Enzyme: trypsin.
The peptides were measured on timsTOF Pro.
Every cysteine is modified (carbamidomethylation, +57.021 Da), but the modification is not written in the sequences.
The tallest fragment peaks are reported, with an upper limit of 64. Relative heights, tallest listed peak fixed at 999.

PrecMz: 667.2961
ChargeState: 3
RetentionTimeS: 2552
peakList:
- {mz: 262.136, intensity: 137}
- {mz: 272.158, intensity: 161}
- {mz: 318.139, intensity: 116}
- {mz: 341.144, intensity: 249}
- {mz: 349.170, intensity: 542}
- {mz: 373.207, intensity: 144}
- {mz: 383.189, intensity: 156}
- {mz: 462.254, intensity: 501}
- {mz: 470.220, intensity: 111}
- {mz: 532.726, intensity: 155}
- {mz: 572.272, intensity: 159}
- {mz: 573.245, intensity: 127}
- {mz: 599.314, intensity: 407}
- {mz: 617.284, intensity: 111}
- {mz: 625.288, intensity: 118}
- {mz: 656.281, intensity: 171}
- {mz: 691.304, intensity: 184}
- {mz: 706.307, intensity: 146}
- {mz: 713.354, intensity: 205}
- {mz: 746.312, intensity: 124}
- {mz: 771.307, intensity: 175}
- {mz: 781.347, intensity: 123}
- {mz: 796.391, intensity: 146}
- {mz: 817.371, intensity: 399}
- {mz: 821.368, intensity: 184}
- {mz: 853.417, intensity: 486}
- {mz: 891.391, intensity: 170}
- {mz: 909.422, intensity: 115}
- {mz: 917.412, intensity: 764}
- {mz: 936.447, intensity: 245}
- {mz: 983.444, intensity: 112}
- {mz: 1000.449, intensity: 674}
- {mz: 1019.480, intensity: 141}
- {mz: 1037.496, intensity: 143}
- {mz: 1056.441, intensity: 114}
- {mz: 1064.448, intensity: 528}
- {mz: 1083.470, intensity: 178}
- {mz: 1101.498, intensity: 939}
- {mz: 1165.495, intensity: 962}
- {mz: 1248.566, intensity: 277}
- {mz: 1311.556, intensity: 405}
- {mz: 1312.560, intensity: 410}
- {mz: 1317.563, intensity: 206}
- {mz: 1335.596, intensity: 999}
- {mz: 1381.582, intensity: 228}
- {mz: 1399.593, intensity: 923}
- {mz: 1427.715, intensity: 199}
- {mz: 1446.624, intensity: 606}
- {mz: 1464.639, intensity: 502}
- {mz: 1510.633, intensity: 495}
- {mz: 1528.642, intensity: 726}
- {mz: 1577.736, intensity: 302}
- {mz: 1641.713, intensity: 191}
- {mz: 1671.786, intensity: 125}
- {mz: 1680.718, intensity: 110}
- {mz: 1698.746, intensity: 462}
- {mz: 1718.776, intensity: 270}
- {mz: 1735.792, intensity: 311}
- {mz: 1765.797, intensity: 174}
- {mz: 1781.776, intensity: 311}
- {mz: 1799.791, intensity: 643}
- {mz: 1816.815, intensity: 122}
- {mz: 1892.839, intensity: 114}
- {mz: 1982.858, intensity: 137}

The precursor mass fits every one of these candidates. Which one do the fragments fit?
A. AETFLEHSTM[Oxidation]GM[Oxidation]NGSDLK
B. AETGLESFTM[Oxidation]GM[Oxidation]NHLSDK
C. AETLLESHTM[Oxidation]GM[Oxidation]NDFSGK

(B)
Matched b and y ions stand at 3 for A, 17 for B and 2 for C.

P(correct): 0.99
Interpreted peaks: {"y2": 262.136, "internal TGL": 272.158, "b4-H2O": 341.144, "y3": 349.170, "y4": 462.254, "y9++": 532.726, "y5": 599.314, "y12-H2O++": 691.304, "y6": 713.354, "y7-CH4SO": 796.391, "b8-H2O": 817.371, "y14++": 821.368, "y8-CH4SO": 853.417, "y16-H2O++": 891.391, "y8": 917.412, "y9-CH4SO": 1000.449, "y9": 1064.448, "b10": 1083.470, "y10-CH4SO": 1101.498, "y10": 1165.495, "y11-CH4SO": 1248.566, "y11": 1312.560, "y12-CH4SO": 1335.596, "y12-H2O": 1381.582, "y12": 1399.593, "y13-CH4SO": 1464.639, "y13-H2O": 1510.633, "y13": 1528.642, "y14": 1641.713, "y15-H2O": 1680.718, "y15": 1698.746, "y16-CH4SO": 1735.792, "y16-H2O": 1781.776, "y16": 1799.791}